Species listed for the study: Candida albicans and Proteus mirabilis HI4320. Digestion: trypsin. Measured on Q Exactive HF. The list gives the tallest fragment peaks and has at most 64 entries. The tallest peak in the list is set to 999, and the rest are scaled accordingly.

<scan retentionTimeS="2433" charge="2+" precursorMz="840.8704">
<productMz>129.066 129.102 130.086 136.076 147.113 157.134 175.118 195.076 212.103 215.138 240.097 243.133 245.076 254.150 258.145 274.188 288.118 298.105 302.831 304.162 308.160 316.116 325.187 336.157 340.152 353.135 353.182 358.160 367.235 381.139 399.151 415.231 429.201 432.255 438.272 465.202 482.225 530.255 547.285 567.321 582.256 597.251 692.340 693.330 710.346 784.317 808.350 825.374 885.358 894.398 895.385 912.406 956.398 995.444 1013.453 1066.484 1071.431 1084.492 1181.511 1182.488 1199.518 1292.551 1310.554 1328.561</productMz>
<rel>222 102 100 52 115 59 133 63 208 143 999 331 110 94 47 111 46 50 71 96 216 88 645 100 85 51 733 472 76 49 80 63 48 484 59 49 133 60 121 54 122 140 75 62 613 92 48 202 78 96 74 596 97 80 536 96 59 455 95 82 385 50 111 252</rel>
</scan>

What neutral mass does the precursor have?
Taking the proton mass 1.00728 off the m/z and then multiplying by 2 gives 1679.726 Da.

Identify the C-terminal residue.
Lysine, symbol K.

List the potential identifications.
{"[Gln->pyro-Glu]-QQIEDATSDYDREK": "very high"}

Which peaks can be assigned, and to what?
y1-H2O at 129.102, y1-NH3 at 130.086, immonium Y at 136.076, y1 at 147.113, a2 at 212.103, int. IE-CO at 215.138, b2 at 240.097, int. IE at 243.133, int. ED at 245.076, y2-H2O at 258.145, int. DAT at 288.118, int. EDA-H2O at 298.105, int. EDA at 316.116, a3 at 325.187, b3-NH3 at 336.157, int. IED-H2O at 340.152, b3 at 353.182, int. IED at 358.160, y3-NH3 at 415.231, int. IEDA at 429.201, y3 at 432.255, b4-NH3 at 465.202, b4 at 482.225, y4-NH3 at 530.255, y4 at 547.285, b5 at 597.251, y5-H2O at 692.340, y5 at 710.346, y6-NH3 at 808.350, y6 at 825.374, y7-H2O at 894.398, y7-NH3 at 895.385, y7 at 912.406, y8-H2O at 995.444, y8 at 1013.453, y9-H2O at 1066.484, y9 at 1084.492, y10-H2O at 1181.511, y10-NH3 at 1182.488, y10 at 1199.518, y11-H2O at 1310.554, y11 at 1328.561